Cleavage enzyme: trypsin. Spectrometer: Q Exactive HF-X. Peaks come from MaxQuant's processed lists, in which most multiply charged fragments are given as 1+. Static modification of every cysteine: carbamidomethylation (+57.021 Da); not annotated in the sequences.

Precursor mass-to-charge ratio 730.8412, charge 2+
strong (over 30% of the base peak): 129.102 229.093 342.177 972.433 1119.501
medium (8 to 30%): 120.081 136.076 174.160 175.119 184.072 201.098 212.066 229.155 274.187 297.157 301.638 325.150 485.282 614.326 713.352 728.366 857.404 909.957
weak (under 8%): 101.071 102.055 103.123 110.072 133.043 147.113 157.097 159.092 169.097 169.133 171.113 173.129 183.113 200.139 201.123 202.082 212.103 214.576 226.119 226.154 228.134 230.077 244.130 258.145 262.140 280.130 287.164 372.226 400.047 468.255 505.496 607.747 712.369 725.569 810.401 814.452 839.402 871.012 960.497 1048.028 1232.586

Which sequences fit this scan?
NNIFDENEPNVR
Confidence: almost certain

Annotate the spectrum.
  102.055 imm E
  120.081 imm F
  175.119 y1
  200.139 int(NI-CO)
  201.098 a2
  212.066 b2-NH3
  212.103 int(PN)
  228.134 int(NI)
  229.093 b2
  274.187 y2
  325.150 b3-NH3
  342.177 b3
  468.255 y4-NH3
  485.282 y4
  614.326 y5
  728.366 y6
  839.402 y7-H2O
  857.404 y7
  972.433 y8
  1119.501 y9
  1232.586 y10